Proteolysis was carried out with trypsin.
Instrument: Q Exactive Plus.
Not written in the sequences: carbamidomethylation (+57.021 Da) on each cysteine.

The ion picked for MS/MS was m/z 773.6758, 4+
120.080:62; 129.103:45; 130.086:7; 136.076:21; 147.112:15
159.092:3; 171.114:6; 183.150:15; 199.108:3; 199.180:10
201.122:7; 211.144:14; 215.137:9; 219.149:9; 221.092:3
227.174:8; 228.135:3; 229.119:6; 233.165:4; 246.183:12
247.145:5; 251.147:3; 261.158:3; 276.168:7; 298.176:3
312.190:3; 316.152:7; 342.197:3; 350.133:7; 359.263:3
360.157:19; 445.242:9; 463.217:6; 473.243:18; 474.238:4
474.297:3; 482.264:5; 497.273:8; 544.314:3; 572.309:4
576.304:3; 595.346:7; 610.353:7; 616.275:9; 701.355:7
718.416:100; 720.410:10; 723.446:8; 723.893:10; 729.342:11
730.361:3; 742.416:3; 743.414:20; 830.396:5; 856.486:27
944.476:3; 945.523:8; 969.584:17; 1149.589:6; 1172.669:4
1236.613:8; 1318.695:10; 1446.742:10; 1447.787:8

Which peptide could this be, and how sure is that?
1. VFKPDGVILFSDILTPLSGM(+15.99)NIPFDIVK | high, 99%

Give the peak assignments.
m/z 147.112: y(1)+
m/z 246.183: y(2)+
m/z 359.263: y(3)+
m/z 474.297: y(4)+
m/z 718.416: y(6)+
m/z 945.523: y(8)+
m/z 1149.589: y(10)+
m/z 1236.613: y(11)+
m/z 1446.742: y(13)+
m/z 723.893: y(13)++
m/z 247.145: b(2)+
m/z 743.414: b(7)+
m/z 856.486: b(8)+
m/z 969.584: b(9)+
m/z 1318.695: b(12)+
m/z 129.103: y(1)-H2O+
m/z 130.086: y(1)-NH3+
m/z 228.135: b(4)-NH3++
m/z 219.149: a(2)+
m/z 171.114: int. TP-CO
m/z 183.150: int. PL-CO
m/z 199.108: int. TP
m/z 199.180: int. IL-CO
m/z 201.122: int. LS
m/z 211.144: int. PL
m/z 215.137: int. LT
m/z 227.174: int. IL
m/z 229.119: int. DI
m/z 233.165: int. LF-CO
m/z 261.158: int. LF
m/z 276.168: int. FK
m/z 298.176: int. PLS
m/z 312.190: int. LTP
m/z 350.133: int. FSD
m/z 463.217: int. LFSD
m/z 572.309: int. PFDIV
m/z 595.346: int. PDGVIL
m/z 616.275: int. PLSGM(+15.99)N
m/z 120.080: immonium F

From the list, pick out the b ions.
b2, b7, b8, b9 and b12.

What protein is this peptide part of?
Uroporphyrinogen decarboxylase 2, chloroplastic (HEME2, O22886), residues 113 to 140 (not unique: other genes encoding it, 3).

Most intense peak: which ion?
m/z 718.416, ion y(6)+, the last 6 residues (PFDIVK), charge 1+.